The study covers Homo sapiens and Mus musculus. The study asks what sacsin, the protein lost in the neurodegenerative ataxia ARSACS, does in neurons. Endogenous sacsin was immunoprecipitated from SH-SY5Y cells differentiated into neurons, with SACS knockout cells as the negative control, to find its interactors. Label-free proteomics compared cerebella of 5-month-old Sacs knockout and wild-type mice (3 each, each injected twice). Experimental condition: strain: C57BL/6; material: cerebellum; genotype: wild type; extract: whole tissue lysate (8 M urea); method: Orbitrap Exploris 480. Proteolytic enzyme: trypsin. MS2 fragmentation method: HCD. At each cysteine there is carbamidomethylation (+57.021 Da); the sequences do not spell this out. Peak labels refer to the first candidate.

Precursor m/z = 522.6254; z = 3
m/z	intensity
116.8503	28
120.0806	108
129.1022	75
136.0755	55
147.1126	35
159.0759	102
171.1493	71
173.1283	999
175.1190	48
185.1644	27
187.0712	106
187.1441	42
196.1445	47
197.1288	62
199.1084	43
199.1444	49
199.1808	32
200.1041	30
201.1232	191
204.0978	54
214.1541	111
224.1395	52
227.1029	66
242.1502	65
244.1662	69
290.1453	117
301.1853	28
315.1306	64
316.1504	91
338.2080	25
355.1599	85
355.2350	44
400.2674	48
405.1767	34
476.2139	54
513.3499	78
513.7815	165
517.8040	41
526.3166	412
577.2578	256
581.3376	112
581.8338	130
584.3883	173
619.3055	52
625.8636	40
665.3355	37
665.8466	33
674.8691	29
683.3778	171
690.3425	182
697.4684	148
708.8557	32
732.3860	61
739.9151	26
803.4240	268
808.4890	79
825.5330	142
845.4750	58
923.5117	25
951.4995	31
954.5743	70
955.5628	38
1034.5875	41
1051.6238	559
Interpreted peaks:
129.1022	y1-H2O
147.1126	y1
159.0759	int(DA-CO)
173.1283	a2
187.0712	int(DA)
199.1084	int(PE-CO)
200.1041	int(AQ)
201.1232	b2
227.1029	int(PE)
244.1662	y2
315.1306	int(DAQ)
316.1504	b3
355.1599	int(QPE)
400.2674	y3
513.3499	y4
517.8040	y9-NH3 2+
526.3166	y9 2+
581.3376	y10-H2O 2+
581.8338	y10-NH3 2+
584.3883	y5
625.8636	y11 2+
674.8691	y12-NH3 2+
683.3778	y12 2+
697.4684	y6
739.9151	y13 2+
825.5330	y7
954.5743	y8
1051.6238	y9
Proposed peptides:
1. SLDAQPEQLALRPK | confident, 99%
PTMs: none
Molecular formula: C68H116N20O22
Theoretical neutral mass: 1564.8573 Da
Precursor mass error: -1.9 ppm
Share of listed intensity explained: 62%
Backbone bonds with an ion: 12 of 13
Order not fixed by the main ion series: A4-Q5
Probably co-isolated: QLLLTADDR (2+), giving y1 175.1190, b2 242.1502, y2 290.1453, b3 355.2350, y5 577.2578, y6 690.3425, y7 803.4240